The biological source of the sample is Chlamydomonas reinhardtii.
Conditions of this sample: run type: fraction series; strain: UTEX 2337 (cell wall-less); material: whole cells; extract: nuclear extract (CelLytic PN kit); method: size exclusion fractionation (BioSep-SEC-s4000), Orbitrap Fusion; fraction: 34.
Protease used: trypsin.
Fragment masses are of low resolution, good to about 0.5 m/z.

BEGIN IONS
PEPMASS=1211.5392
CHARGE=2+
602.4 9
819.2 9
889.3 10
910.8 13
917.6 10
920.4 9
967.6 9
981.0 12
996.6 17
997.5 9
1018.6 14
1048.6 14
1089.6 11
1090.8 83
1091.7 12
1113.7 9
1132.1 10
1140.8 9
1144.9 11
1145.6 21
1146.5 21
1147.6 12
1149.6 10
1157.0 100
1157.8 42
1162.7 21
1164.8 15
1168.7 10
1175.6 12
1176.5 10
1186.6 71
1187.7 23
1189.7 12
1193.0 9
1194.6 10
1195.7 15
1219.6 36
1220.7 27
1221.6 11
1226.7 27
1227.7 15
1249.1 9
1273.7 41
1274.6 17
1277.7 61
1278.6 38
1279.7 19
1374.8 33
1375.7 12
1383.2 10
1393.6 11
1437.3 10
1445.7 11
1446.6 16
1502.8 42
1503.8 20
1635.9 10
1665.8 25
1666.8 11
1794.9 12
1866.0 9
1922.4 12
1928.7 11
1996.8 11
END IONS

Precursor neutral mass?
Take the m/z, subtract 1.00728, multiply what remains by 2, and you get 2421.064 Da.

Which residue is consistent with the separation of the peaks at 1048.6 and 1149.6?
A gap of 101.0 fits threonine (T), residue mass 101.0.

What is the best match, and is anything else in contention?
#1 AAGGWNAEYGATSPATAEDGGDVVR (almost certain, 99%)

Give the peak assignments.
602.4 → y6
917.6 → y9
920.4 → b9
1018.6 → y10
1048.6 → b11
1089.6 → y11
1140.8 → y23^2
1149.6 → b12
1186.6 → y12
1187.7 → y12 isotope
1219.6 → b13-NH3
1220.7 → b13-NH3 isotope
1273.7 → y13
1274.6 → y13 isotope
1374.8 → y14
1375.7 → y14 isotope
1445.7 → y15
1502.8 → y16
1503.8 → y16 isotope
1665.8 → y17
1666.8 → y17 isotope
1794.9 → y18
1866.0 → y19

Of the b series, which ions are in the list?
b9, b11 and b12.

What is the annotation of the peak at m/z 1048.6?
The ion at m/z 1048.6 is b11, corresponding to the first 11 residues (AAGGWNAEYGA), charge 1+.

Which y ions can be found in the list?
y6, y9, y10, y11, y12, y13, y14, y15, y16, y17, y18, y19 and y23.

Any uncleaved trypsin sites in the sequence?
None present.